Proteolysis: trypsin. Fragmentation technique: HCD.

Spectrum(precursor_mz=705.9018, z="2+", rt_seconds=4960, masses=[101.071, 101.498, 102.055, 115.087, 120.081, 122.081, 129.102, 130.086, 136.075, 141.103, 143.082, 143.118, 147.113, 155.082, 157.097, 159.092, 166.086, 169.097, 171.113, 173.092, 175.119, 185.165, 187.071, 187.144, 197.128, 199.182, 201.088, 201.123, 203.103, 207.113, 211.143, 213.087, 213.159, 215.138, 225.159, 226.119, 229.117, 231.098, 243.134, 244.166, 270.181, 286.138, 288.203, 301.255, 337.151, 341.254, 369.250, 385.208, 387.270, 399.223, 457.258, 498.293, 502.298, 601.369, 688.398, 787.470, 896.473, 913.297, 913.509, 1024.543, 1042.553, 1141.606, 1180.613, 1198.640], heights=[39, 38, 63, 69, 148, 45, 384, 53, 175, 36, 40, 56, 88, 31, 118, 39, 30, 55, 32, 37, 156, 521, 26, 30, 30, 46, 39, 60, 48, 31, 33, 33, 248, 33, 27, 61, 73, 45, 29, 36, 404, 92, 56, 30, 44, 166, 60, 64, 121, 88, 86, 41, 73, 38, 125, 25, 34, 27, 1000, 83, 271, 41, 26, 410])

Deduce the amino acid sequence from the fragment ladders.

From precursor m/z 705.9018 and charge 2+, the neutral mass comes to 1409.789 Da.

Beginning at water plus a proton (19.018), read the y ions from the C-terminus:
y1 175.119: +156.101 = R
y2 288.203: +113.084 = L/I
y3 387.270: +99.067 = V
y4 502.298: +115.028 = D
y5 601.369: +99.071 = V
y6 688.398: +87.029 = S
y8 913.509: +225.111 = a gap (could be P + Q, in either order)
y9 1042.553: +129.044 = E
y(n) 1198.640: +156.087 = a gap (could be R, or G + V, in either order)
From the last y ion to the whole peptide (MH+): 212.16 = a gap (could be L/I + V, in either order)

Take a proton (1.007) as the start and read the b series from the N-terminus:
b2 213.159: +212.152 = a gap (could be L/I + V, in either order)
b3 270.181: +57.022 = G
b4 369.250: +99.069 = V
b5 498.293: +129.043 = E

These steps get as far as (212.152 Da)GVE(225.111 Da)SVDVLR, leaving the gaps open. L is written for L/I.

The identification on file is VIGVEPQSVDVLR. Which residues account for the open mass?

VI accounts for the 212.152 gap (calc. 212.152).
PQ accounts for the 225.111 gap (calc. 225.111).
Its calculated mass is 1409.788 Da, and the precursor gives 1409.789.

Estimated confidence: 99%
Fragment annotation: 101.07 Imm-Q, 102.06 Imm-E, 129.10 internal-GV-CO, 143.12 internal-IG-CO, 157.10 internal-GV, 171.11 internal-IG, 175.12 y1, 185.17 a2, 201.12 internal-VE-CO, 213.16 b2, 226.12 internal-PQ, 229.12 internal-VE, 270.18 b3, 286.14 internal-GVE, 288.20 y2, 341.25 a4, 369.25 b4, 387.27 y3, 399.22 internal-IGVE, 457.26 y8^2+, 498.29 b5, 502.30 y4, 601.37 y5, 688.40 y6, 913.51 y8, 1042.55 y9, 1198.64 y11